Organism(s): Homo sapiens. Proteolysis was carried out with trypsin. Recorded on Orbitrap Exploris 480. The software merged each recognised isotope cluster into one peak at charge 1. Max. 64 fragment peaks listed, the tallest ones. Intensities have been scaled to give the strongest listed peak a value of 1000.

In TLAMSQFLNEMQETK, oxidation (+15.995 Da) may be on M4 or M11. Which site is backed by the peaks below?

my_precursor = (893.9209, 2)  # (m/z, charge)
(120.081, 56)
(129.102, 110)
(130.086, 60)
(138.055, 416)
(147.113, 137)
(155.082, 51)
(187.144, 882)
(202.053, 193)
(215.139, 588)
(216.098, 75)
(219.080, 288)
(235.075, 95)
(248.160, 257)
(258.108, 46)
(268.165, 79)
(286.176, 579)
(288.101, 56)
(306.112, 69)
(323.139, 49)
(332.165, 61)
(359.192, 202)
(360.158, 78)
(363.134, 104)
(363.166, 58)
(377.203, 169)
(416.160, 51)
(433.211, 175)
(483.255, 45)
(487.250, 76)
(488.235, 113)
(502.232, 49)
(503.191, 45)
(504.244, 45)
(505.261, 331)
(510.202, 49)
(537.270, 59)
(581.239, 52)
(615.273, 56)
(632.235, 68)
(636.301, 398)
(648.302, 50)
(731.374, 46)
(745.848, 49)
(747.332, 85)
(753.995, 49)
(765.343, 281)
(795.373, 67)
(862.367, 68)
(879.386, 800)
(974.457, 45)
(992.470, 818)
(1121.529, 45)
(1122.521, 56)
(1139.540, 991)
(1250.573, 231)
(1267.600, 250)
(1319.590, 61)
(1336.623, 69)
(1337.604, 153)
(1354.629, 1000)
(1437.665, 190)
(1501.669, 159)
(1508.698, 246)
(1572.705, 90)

Ion evidence (y8 at 992.470, y9 at 1139.540 and y11 at 1354.629) fits M4, not M11. Site: M4. Peptide: TLAM[Oxidation]SQFLNEMQETK.

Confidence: very high
Peaks accounted for:
* 147.11 = y1 +K
* 248.16 = y2 +T
* 377.20 = y3 +E
* 505.26 = y4 +Q
* 636.30 = y5 +M
* 765.34 = y6 +E
* 879.39 = y7 +N
* 992.47 = y8 +L
* 1139.54 = y9 +F
* 1267.60 = y10 +Q
* 1354.63 = y11 +S
* 1501.67 = y12 +M[Oxidation]
* 1572.71 = y13 +A
* 215.14 = b2 +TL
* 286.18 = b3 +A
* 433.21 = b4 +M[Oxidation]
* 648.30 = b6 +SQ
* 795.37 = b7 +F
* 129.10 = y1-18
* 130.09 = y1-17
* 359.19 = y3-18
* 487.25 = y4-18
* 488.24 = y4-17
* 747.33 = y6-18
* 862.37 = y7-17
* 974.46 = y8-18
* 1121.53 = y9-18
* 1122.52 = y9-17
* 1250.57 = y10-17
* 1336.62 = y11-18
* 1337.60 = y11-17
* 1437.67 = y12-64
* 1508.70 = y13-64
* 268.17 = b3-18
* 502.23 = b5-18
* 731.37 = b7-64
* 187.14 = a2
* 216.10 = internal SQ
* 219.08 = internal AM[Oxidation]
* 235.08 = internal M[Oxidation]S
* 258.11 = internal QE
* 288.10 = internal AM[Oxidation]S-18
* 306.11 = internal AM[Oxidation]S
* 332.17 = internal LAM[Oxidation]
* 363.13 = internal M[Oxidation]SQ
* 363.17 = internal SQF
* 503.19 = internal NEMQ
* 504.24 = internal FLNE
* 510.20 = internal M[Oxidation]SQF
* 120.08 = immonium F